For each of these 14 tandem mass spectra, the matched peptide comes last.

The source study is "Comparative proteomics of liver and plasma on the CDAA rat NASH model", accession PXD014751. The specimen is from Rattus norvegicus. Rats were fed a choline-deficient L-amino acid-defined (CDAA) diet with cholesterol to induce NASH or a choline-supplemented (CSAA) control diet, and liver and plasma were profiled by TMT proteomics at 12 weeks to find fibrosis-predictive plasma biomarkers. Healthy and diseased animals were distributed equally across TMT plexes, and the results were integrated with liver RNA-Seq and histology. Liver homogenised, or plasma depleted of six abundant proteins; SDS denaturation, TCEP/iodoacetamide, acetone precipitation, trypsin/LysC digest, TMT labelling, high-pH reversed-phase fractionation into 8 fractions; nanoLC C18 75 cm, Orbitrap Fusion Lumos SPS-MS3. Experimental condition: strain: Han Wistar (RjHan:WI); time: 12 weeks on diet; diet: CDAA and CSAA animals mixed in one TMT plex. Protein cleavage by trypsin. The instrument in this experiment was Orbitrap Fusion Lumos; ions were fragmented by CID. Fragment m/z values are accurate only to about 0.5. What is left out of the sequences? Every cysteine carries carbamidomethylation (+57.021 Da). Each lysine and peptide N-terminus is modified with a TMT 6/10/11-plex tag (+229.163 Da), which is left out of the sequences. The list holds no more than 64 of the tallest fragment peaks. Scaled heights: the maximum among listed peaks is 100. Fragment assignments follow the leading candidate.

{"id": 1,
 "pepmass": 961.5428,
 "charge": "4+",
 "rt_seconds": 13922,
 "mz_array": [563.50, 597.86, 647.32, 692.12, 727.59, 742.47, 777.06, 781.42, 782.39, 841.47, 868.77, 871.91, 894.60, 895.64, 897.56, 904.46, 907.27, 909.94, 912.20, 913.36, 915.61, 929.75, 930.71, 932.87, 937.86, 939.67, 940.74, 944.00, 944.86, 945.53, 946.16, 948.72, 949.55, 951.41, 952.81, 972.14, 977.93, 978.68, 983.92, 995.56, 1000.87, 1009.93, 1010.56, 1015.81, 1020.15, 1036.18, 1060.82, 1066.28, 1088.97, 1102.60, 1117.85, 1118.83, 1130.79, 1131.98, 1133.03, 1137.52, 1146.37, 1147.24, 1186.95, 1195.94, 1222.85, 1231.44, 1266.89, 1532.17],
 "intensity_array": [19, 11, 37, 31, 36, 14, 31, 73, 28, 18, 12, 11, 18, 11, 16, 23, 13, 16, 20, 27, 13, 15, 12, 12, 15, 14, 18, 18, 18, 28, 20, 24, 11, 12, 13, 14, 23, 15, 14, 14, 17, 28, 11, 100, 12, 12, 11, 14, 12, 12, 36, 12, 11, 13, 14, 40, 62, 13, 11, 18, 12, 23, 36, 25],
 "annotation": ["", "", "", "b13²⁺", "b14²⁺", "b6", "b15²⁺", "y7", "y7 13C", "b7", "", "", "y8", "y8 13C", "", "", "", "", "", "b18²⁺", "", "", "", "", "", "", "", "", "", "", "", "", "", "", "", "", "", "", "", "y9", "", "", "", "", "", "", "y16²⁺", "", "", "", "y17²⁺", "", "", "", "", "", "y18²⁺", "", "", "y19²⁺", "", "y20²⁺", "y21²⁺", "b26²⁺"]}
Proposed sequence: GITAAVVINGSVAAVGNTVCYKDETIPPVSLLR - 0.90
Calculated mass: 3842.1381 Da | Matched intensity: 38% | Protein's organism: Rattus norvegicus

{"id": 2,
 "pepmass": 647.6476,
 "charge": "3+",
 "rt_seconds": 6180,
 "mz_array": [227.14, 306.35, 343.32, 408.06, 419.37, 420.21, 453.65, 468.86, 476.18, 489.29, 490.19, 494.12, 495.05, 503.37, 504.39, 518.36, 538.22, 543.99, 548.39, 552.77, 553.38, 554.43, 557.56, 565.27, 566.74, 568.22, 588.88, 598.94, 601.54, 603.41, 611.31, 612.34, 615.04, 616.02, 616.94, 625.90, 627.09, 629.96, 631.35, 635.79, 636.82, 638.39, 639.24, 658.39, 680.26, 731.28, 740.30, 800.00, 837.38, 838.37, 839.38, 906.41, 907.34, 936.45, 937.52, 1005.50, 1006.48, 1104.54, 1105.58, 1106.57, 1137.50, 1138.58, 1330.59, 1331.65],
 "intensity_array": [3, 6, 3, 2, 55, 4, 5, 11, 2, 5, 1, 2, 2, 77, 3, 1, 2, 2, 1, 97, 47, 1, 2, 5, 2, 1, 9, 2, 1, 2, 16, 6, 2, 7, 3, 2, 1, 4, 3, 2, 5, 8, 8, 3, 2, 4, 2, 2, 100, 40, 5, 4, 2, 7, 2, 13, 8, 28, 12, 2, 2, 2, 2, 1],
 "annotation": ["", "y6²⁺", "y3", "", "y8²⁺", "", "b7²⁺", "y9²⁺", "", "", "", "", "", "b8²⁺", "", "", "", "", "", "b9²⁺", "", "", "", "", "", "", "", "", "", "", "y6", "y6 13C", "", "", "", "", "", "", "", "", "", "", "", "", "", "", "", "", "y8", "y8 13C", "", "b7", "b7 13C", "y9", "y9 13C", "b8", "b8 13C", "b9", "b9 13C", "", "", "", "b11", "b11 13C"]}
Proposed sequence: SGGGECEVVPEPGNPAR - 0.90
Calculated mass: 1939.9261 Da | Matched intensity: 75%

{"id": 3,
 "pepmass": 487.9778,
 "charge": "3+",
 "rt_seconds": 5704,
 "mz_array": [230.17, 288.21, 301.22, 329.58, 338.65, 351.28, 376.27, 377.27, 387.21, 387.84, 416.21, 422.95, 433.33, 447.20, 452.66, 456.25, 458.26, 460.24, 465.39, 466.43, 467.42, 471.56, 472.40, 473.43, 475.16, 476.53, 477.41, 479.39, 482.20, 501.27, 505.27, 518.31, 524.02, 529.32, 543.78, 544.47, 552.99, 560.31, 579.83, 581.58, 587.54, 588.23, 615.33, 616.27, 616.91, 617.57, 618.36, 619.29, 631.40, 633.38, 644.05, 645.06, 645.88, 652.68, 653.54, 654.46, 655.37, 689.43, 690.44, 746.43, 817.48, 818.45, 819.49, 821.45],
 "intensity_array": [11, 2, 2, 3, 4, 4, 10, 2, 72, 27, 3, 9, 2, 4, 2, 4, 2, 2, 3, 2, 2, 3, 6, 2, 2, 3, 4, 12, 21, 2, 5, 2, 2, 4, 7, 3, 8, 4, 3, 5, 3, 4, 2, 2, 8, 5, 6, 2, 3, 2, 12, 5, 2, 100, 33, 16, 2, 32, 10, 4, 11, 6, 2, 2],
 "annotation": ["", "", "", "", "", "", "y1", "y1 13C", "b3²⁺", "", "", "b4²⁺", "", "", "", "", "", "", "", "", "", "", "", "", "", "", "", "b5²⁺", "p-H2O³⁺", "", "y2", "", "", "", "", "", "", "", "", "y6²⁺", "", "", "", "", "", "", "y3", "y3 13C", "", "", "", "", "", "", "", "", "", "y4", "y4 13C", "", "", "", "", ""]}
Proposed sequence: AKDALEK - 0.99
Calculated mass: 1460.9171 Da | Matched intensity: 34% | Protein's organism: Rattus norvegicus

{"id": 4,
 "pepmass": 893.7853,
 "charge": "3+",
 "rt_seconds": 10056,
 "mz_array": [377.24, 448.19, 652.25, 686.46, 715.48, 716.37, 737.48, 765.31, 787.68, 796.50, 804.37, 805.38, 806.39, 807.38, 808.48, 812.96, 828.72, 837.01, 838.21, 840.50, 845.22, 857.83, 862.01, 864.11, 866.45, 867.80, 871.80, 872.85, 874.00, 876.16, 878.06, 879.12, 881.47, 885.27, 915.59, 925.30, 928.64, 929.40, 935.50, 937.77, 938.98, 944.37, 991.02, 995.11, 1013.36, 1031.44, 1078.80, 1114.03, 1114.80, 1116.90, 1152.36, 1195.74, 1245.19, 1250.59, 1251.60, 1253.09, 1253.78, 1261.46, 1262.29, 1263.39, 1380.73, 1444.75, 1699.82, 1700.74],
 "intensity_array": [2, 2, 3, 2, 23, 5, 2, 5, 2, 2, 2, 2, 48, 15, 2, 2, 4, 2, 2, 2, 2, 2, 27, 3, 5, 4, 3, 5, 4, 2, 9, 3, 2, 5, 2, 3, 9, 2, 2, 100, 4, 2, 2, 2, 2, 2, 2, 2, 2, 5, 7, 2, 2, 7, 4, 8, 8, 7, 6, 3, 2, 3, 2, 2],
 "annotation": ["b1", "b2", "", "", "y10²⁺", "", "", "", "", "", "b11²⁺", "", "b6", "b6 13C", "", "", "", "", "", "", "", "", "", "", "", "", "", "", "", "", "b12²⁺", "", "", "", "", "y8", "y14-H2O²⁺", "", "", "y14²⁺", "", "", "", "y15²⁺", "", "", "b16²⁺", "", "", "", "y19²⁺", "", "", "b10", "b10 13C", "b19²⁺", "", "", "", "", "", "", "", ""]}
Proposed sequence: FAGSVDPTMDKFNSSIAYDR - 0.99
Calculated mass: 2678.3416 Da | Matched intensity: 60% | Protein's organism: Rattus norvegicus

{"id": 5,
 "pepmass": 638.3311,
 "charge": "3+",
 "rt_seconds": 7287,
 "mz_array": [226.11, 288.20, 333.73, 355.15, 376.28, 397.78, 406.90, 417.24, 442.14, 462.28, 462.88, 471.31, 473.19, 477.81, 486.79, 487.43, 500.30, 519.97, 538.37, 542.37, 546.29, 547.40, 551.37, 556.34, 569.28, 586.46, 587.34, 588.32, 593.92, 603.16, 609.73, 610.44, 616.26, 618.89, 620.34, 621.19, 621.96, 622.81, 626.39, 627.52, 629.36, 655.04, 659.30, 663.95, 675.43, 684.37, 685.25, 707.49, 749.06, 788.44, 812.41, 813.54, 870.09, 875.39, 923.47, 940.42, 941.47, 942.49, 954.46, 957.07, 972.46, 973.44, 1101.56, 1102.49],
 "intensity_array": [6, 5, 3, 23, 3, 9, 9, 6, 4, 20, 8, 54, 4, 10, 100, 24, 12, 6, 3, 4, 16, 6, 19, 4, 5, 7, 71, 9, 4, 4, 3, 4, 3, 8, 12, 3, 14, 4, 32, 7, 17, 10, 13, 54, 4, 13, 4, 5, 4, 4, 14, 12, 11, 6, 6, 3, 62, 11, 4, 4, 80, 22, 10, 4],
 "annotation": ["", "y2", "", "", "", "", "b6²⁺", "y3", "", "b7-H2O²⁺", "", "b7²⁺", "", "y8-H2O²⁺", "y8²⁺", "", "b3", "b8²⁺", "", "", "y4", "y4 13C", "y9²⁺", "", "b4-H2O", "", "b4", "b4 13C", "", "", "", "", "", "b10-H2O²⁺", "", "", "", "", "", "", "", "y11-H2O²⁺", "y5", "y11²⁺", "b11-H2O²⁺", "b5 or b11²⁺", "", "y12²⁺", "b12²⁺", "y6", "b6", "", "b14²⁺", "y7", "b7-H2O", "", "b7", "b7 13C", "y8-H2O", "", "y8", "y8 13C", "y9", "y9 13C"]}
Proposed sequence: QAASPQEPSELEELR - 0.99
Calculated mass: 1911.9741 Da | Matched intensity: 75% | Protein's organism: Rattus norvegicus

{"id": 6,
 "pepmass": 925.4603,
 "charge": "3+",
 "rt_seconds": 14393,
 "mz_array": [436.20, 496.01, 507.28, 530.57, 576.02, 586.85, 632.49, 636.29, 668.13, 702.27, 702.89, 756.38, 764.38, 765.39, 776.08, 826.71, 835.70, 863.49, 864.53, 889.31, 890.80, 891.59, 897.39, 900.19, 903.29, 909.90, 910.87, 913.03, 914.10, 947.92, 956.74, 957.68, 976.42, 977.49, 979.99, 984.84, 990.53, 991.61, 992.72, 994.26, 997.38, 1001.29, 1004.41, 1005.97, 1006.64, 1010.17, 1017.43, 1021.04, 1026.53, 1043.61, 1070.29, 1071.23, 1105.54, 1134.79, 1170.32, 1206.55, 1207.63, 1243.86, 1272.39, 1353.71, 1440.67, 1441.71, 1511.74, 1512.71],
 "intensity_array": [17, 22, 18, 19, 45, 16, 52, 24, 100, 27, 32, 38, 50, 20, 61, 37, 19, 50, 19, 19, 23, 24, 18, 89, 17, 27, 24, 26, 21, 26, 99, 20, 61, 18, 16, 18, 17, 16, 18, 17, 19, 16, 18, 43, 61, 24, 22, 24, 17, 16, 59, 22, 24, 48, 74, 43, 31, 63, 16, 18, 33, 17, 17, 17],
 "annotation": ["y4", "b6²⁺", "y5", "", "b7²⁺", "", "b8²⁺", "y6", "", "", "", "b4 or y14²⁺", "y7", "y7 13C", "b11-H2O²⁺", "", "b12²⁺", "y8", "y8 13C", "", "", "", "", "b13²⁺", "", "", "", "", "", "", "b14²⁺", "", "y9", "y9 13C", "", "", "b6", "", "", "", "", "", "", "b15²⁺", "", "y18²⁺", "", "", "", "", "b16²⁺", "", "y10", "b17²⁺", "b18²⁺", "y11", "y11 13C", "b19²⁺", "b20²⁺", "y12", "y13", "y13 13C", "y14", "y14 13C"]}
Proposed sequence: LSYYPHCLASFTELVQEAFGGR - 0.99
Calculated mass: 2773.3737 Da | Matched intensity: 62% | Protein's organism: Rattus norvegicus

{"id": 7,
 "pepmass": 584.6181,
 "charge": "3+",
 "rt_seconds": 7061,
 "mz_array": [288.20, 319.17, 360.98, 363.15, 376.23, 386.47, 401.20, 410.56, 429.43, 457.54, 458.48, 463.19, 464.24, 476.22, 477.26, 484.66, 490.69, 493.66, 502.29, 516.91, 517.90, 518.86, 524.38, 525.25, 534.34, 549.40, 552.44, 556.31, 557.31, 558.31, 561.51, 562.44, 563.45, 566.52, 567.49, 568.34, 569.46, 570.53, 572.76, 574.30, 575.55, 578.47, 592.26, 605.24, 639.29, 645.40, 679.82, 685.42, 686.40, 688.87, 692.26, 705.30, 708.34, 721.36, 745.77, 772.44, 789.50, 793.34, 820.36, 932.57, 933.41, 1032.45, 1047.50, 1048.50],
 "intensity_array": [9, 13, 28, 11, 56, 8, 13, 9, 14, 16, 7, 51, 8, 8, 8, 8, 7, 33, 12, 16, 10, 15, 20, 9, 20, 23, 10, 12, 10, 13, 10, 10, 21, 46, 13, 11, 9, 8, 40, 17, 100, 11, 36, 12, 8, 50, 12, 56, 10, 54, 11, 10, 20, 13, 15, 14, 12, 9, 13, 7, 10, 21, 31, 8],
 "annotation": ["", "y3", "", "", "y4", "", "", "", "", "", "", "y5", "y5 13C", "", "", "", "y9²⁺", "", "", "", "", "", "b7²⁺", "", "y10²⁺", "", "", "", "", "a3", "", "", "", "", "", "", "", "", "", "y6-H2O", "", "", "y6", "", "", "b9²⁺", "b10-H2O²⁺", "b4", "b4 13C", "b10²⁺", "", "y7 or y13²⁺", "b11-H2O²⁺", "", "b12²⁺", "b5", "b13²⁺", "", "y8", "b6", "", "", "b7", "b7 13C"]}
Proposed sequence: NLEVSCDLESGGSR - 0.99
Calculated mass: 1750.8359 Da | Matched intensity: 46% | Protein's organism: Rattus norvegicus

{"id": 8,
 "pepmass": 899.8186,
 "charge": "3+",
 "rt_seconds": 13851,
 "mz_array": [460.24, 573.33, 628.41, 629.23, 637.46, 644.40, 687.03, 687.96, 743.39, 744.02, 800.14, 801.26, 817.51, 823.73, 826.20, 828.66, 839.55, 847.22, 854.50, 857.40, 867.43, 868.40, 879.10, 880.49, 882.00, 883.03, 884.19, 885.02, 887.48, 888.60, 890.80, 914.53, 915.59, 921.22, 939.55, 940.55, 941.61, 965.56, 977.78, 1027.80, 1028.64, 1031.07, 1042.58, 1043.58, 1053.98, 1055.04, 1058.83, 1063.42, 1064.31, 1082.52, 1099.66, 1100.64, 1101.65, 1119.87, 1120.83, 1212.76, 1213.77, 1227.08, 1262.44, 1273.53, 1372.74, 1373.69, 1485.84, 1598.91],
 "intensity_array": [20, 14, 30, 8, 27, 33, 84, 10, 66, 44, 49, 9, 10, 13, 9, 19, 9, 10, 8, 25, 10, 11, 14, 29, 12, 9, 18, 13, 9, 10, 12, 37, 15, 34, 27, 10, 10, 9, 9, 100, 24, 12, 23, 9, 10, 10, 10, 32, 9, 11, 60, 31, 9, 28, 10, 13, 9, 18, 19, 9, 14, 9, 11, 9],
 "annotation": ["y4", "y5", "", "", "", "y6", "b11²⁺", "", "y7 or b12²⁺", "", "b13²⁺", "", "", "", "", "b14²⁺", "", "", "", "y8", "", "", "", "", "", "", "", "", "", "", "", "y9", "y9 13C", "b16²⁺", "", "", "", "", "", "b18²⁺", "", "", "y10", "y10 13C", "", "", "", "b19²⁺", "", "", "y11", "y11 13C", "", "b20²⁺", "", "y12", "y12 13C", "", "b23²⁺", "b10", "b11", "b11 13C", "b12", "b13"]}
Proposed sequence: LAPDLSCDTAVILGQGNVALDVAR - 0.99
Calculated mass: 2696.4370 Da | Matched intensity: 60% | Protein's organism: Rattus norvegicus

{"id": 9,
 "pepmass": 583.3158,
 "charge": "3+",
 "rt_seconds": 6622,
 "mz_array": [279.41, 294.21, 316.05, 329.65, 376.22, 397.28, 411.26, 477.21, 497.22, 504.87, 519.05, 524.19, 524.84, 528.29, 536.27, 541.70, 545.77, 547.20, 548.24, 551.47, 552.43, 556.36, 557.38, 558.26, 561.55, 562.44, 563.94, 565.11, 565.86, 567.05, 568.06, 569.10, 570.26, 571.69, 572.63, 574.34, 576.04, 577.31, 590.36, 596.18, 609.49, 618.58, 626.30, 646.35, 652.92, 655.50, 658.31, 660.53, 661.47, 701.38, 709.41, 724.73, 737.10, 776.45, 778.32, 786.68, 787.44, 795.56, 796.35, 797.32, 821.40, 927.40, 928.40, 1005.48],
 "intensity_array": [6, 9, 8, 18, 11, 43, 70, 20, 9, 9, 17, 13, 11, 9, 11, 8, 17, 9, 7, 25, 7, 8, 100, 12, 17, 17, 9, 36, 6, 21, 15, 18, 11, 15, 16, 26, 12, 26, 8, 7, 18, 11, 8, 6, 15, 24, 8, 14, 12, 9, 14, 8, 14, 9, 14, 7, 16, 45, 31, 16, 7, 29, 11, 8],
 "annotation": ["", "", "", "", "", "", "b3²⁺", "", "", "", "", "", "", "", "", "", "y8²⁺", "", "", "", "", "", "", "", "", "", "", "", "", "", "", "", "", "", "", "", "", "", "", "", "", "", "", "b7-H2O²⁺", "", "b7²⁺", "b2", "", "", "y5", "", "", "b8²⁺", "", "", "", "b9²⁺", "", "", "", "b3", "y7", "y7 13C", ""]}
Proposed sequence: KAYPEDFYTR - 0.95
Calculated mass: 1746.9347 Da | Matched intensity: 20% | Protein's organism: Rattus norvegicus

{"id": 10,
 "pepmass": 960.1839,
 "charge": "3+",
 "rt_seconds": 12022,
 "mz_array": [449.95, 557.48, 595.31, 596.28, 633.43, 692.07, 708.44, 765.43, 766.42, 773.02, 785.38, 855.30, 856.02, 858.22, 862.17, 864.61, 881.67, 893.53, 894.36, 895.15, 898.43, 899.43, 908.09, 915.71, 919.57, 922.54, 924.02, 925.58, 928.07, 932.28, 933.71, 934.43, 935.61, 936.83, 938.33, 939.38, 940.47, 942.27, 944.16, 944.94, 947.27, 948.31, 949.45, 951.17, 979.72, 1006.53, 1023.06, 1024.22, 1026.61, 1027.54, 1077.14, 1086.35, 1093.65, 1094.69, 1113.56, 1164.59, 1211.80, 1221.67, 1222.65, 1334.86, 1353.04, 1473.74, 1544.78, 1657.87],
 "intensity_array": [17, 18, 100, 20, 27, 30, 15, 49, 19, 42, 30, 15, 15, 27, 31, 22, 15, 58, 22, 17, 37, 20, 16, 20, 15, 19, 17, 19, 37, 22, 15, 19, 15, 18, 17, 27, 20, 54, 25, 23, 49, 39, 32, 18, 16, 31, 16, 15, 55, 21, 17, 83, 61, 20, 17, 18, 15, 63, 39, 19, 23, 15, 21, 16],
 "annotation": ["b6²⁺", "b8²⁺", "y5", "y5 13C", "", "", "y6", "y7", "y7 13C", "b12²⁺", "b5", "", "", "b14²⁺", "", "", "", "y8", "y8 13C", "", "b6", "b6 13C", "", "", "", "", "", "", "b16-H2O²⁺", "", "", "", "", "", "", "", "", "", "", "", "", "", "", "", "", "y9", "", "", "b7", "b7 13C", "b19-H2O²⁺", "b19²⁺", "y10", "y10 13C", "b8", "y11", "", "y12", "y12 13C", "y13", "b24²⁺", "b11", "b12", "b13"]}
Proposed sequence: DIAQQLQSTCVALGASIQGLPSHVR - 0.99
Calculated mass: 2877.5334 Da | Matched intensity: 58% | Protein's organism: Rattus norvegicus

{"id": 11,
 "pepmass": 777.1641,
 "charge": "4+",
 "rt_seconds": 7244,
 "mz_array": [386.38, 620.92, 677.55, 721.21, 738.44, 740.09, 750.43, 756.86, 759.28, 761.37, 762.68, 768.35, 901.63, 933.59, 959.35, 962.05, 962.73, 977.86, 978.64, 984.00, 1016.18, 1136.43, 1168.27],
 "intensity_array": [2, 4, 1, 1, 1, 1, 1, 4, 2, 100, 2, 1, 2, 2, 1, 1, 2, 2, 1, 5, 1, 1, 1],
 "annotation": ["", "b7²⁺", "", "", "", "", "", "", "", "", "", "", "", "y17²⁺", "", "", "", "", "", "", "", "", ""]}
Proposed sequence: ALKPPCDLSM[Oxidation]QSVEVTGTTEGVRR - 0.90
Calculated mass: 3104.6364 Da | Matched intensity: 4% | Protein's organism: Rattus norvegicus

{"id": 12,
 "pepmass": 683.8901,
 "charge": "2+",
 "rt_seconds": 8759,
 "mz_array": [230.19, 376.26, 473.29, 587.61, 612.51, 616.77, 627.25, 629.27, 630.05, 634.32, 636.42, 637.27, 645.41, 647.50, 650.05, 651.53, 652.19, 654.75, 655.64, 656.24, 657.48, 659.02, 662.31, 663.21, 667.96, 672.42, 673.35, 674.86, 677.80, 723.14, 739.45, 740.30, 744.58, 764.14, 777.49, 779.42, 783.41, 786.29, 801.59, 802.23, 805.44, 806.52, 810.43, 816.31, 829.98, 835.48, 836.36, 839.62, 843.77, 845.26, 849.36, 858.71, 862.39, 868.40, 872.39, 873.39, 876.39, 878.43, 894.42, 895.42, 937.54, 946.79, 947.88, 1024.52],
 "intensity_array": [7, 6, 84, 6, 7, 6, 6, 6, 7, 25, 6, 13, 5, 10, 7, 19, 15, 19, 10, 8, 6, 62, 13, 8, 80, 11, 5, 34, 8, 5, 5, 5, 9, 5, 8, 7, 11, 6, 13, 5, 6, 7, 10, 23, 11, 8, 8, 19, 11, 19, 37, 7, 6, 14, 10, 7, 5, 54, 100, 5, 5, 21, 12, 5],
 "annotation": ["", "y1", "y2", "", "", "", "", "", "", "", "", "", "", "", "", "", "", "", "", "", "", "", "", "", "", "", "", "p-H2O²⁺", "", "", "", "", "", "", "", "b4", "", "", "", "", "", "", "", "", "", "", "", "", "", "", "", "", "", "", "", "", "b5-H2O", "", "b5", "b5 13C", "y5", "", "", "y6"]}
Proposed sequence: ISYWDPK - 0.95
Calculated mass: 1365.7698 Da | Matched intensity: 25% | Protein's organism: Rattus norvegicus

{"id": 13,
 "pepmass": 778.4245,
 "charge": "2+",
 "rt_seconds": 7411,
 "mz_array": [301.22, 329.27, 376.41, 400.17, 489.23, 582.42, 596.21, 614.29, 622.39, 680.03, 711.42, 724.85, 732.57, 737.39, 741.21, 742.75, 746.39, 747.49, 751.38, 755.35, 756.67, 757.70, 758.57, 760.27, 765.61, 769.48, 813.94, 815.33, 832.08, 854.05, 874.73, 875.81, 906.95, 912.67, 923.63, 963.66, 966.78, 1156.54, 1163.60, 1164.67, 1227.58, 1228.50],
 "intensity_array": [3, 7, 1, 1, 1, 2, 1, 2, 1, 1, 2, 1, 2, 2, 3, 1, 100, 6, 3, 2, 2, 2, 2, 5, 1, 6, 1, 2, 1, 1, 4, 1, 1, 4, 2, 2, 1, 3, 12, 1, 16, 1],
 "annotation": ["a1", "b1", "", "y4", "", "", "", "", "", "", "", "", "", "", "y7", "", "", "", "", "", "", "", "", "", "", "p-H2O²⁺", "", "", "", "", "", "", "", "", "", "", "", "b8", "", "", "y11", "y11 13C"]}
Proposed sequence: VPM[Oxidation]LEQNVPGAR - 0.90
Calculated mass: 1554.8391 Da | Matched intensity: 19% | Protein's organism: Rattus norvegicus

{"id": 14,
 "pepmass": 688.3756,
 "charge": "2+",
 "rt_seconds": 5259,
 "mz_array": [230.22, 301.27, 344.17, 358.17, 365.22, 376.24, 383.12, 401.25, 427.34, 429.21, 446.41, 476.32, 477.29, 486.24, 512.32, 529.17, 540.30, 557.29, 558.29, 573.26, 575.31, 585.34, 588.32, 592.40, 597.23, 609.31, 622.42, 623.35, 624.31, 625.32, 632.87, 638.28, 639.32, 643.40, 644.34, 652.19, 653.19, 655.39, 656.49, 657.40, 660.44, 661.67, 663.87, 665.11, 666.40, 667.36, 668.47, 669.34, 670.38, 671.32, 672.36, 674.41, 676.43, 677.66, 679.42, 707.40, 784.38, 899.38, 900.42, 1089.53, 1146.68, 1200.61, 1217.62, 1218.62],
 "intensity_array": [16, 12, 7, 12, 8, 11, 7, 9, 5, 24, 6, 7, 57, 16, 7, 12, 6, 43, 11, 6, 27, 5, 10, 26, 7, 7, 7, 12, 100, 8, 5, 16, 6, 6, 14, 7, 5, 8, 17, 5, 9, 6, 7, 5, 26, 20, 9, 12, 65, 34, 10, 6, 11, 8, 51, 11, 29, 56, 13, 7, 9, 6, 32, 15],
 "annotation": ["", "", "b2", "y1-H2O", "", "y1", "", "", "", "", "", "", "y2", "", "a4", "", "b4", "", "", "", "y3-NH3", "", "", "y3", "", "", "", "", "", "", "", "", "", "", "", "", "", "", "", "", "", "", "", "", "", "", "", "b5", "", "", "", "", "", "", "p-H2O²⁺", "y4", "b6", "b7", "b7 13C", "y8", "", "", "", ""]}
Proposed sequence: GGPVEDDTK - 0.99
Calculated mass: 1374.7397 Da | Matched intensity: 32% | Protein's organism: Rattus norvegicus